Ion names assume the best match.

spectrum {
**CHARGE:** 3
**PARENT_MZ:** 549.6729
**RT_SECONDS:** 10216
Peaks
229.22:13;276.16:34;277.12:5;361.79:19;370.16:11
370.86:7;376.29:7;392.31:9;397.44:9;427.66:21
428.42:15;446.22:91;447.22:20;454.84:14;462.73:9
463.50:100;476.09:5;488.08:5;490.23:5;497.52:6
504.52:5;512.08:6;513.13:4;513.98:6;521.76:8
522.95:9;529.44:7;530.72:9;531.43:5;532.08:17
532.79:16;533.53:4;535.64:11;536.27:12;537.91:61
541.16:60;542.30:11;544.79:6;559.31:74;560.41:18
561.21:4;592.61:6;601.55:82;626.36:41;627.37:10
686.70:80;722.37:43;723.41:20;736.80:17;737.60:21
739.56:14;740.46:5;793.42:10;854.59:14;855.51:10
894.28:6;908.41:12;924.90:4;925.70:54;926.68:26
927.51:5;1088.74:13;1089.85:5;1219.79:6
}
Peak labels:
276.16 → y_2
361.79 → y_5 2+
397.44 → y_6 2+
427.66 → b_6 2+
446.22 → y_3
447.22 → y_3 iso1
454.84 → y_7 2+
463.50 → b_7 2+
544.79 → b_8 2+
559.31 → y_4
560.41 → y_4 iso1
601.55 → b_9 2+
626.36 → b_4
627.37 → b_4 iso1
686.70 → b_10 2+
722.37 → y_5
723.41 → y_5 iso1
736.80 → b_11 2+
739.56 → b_5
740.46 → b_5 iso1
793.42 → y_6
854.59 → b_6
908.41 → y_7
925.70 → b_7
926.68 → b_7 iso1
1088.74 → b_8
1089.85 → b_8 iso1
Interpretation: [+229.1629]-ILGLLDAYLK[+42.0106]TR
Est. probability: 0.99
PTMs: a TMT 6/10/11-plex tag on the N-terminus and acetylation on K10 | Elemental formula: C74[13C]4H132N17[15N]O20 | Error: -0.1 ppm | Bonds covered: 8 of 11 | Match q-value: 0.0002 | From protein: Elongation factor 1-gamma (EEF1G, P26641) | Location: 138-149 | Precursor neutral mass: 1645.997 Da

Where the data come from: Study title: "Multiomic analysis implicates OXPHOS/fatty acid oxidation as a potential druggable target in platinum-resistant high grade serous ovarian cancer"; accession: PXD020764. The material is from Homo sapiens. Sample details: material: cells; health: high grade serous ovarian cancer; extract: acetyl-lysine peptide enrichment (acetylome); multiplexed conditions: cell line pairs (platinum-sensitive and resistant), carboplatin 8 h, 24 h or vehicle, plus bridge channel. Peptides were generated by digestion with trypsin. Tandem mass spectra were obtained on Orbitrap Fusion by means of CID fragmentation. Fragments were measured at unit resolution, so match them within 0.5 m/z.